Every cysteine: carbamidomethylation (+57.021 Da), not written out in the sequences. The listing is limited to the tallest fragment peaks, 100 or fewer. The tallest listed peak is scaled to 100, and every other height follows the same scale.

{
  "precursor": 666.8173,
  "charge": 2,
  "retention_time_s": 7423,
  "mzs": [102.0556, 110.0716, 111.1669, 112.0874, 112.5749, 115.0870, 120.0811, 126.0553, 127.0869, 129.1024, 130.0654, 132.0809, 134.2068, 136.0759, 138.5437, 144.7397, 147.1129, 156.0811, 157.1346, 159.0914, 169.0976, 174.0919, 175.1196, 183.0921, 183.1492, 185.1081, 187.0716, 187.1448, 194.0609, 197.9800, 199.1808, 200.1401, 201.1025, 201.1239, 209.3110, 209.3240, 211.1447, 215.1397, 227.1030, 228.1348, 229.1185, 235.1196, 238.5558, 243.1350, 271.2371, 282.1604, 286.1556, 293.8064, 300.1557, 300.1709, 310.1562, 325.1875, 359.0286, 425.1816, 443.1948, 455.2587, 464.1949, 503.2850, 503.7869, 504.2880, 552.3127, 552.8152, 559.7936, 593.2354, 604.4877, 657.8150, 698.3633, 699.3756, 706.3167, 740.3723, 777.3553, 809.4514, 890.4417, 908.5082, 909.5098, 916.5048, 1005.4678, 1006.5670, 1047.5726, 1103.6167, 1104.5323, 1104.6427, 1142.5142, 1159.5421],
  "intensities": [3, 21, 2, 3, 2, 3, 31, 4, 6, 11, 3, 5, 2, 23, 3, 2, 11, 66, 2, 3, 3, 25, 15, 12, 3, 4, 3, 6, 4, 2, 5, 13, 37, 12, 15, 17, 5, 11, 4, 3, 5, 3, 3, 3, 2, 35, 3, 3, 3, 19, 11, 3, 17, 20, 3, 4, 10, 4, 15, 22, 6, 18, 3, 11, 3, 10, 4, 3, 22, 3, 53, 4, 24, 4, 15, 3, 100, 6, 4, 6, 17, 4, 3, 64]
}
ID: (ac)-WVDIALECER
Conf.: firm
Formula: C58H89N15O19S | Calculated mass: 1331.6180 Da | Error: +1.5 ppm | Share of listed intensity explained: 38% | Neutral mass: 1331.620 Da | Residues whose order the peaks leave open: C8-E9
Matched peaks:
imm E: 102.0556
imm R-NH3: 112.0874
imm W: 159.0914
y1: 175.1196
a1: 201.1025
y2-H2O: 286.1556
int(DIA): 300.1557
a2: 300.1709
b2-H2O: 310.1562
b3-H2O: 425.1816
b3: 443.1948
y3: 464.1949
y4: 593.2354
prec-H2O^2+: 657.8150
y5: 706.3167
y6: 777.3553
y7: 890.4417
y8: 1005.4678
y9: 1104.5323

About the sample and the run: Sample origin: Homo sapiens. Recorded for this sample: material: stimulated saliva; extract: LysC and trypsin digest; method: nano-LC C18 reversed phase, Q Exactive HF, top12 DDA HCD. Peptides were generated by digestion with trypsin. Peptides were fragmented with HCD.